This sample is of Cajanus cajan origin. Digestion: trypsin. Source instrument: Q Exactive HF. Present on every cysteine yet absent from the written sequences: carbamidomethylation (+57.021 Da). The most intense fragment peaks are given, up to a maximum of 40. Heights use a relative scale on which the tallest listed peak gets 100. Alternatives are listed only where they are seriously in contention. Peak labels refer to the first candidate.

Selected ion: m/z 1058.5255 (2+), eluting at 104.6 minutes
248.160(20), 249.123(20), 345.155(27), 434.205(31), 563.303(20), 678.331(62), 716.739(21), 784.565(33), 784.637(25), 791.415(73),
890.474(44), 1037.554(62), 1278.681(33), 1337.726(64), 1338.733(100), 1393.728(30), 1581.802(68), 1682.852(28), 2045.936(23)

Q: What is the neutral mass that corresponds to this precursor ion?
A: Mass (neutral) 2115.036 Da, computed as (m/z − 1.00728) × 2.

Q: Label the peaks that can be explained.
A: 248.160 -> y2, 249.123 -> b2, 345.155 -> b3-18, 434.205 -> b4, 563.303 -> y5, 678.331 -> y6, 791.415 -> y7, 890.474 -> y8, 1037.554 -> y9, 1278.681 -> y11, 1393.728 -> y12, 1581.802 -> y14, 1682.852 -> y15

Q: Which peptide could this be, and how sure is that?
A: FTNATSTDLQFVIDDLSTK (confidence 0.99)

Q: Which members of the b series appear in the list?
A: b2 and b4.

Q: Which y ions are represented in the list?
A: y2, y5, y6, y7, y8, y9, y11, y12, y14 and y15.